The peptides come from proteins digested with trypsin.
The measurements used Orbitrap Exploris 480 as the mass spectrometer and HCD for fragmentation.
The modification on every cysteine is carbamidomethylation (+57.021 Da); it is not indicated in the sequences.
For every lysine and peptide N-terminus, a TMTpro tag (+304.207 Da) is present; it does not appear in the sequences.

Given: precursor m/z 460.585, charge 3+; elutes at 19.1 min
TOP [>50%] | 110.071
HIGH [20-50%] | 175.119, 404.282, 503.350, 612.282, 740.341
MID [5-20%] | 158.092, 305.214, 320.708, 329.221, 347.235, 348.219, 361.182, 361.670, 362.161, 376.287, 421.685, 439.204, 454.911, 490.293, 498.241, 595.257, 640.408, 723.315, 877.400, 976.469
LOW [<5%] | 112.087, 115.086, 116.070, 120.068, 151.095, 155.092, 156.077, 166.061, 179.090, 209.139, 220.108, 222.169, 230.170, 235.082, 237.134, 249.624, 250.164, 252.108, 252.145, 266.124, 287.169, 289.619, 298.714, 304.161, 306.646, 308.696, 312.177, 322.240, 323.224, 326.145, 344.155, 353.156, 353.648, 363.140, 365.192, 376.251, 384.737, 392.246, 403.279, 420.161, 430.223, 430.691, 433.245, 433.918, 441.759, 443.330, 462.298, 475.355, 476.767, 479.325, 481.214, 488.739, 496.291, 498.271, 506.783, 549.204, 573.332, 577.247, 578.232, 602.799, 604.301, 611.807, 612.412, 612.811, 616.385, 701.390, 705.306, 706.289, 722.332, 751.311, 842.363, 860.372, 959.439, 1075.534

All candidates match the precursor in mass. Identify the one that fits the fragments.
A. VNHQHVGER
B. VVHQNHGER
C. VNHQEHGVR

Candidate B: VVHQNHGER. Looking at matched b and y ions, we get 6 for A, 18 for B and 4 for C.

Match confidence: 0.99
What each peak is:
110.071 → Imm-H
112.087 → Imm-R-NH3
158.092 → y1-NH3
175.119 → y1
209.139 → internal VH-CO
237.134 → internal VH
249.624 → y4²⁺
252.108 → internal NH
266.124 → internal HQ
304.161 → y2
305.214 → tag ion
306.646 → y5²⁺
320.708 → b3²⁺
344.155 → y3-NH3
361.182 → y3
361.670 → y6-H2O²⁺
362.161 → y6-NH3²⁺
365.192 → internal VHQ
376.287 → a1
384.737 → b4²⁺
404.282 → b1
430.691 → y7-NH3²⁺
433.245 → b5-NH3²⁺
439.204 → y7²⁺
441.759 → b5²⁺
454.911 → prec-NH3³⁺
475.355 → a2
481.214 → y4-NH3
488.739 → y8²⁺
498.241 → y4
503.350 → b2
595.257 → y5-NH3
612.282 → y5
612.412 → a3
640.408 → b3
722.332 → y6-H2O
723.315 → y6-NH3
740.341 → y6
860.372 → y7-NH3
877.400 → y7
959.439 → y8-NH3
976.469 → y8